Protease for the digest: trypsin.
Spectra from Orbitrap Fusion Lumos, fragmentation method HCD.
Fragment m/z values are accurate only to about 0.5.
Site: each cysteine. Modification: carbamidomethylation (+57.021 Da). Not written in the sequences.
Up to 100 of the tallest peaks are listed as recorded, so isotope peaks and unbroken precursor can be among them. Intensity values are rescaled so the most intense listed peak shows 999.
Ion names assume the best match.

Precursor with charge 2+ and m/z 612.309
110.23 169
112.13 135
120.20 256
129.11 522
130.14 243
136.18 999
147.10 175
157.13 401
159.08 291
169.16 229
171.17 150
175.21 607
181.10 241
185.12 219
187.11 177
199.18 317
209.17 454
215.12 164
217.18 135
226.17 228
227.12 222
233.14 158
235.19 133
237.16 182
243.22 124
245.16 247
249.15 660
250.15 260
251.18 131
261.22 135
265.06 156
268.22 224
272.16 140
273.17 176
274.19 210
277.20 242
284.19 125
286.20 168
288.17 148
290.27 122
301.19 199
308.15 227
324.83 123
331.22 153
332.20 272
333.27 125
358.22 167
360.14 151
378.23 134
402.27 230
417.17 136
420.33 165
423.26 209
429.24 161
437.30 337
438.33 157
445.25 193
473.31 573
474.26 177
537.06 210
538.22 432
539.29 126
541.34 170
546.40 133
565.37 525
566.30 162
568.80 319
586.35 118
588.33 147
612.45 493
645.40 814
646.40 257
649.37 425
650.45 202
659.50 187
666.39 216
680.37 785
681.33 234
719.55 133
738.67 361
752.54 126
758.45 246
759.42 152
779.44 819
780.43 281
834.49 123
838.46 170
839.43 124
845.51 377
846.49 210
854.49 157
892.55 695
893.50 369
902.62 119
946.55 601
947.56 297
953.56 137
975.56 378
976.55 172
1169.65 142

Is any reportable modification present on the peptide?
Yes. The peptide carries the following: oxidation on M3.

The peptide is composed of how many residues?
10 residues long.

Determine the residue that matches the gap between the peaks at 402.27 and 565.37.
Difference 163.10, in line with tyrosine (Y) (residue mass 163.06).

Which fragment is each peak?
m/z 136.18: imm Y
m/z 157.13: a2
m/z 175.21: y1
m/z 185.12: b2
m/z 286.20: y2-NH3
m/z 332.20: b3
m/z 402.27: y3
m/z 417.17: a4
m/z 445.25: b4
m/z 565.37: y4
m/z 566.30: y4 iso1
m/z 568.80: y9++
m/z 680.37: y5
m/z 681.33: y5 iso1
m/z 779.44: y6
m/z 780.43: y6 iso1
m/z 892.55: y7
m/z 893.50: y7 iso1

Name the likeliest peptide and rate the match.
SPM[+15.9949]LVDYVQR
Posterior probability: 0.99

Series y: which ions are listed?
y1, y3, y4, y5, y6, y7 and y9.

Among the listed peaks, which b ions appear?
b2, b3 and b4.

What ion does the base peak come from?
The peak at m/z 136.18 is imm Y: the immonium ion of tyrosine.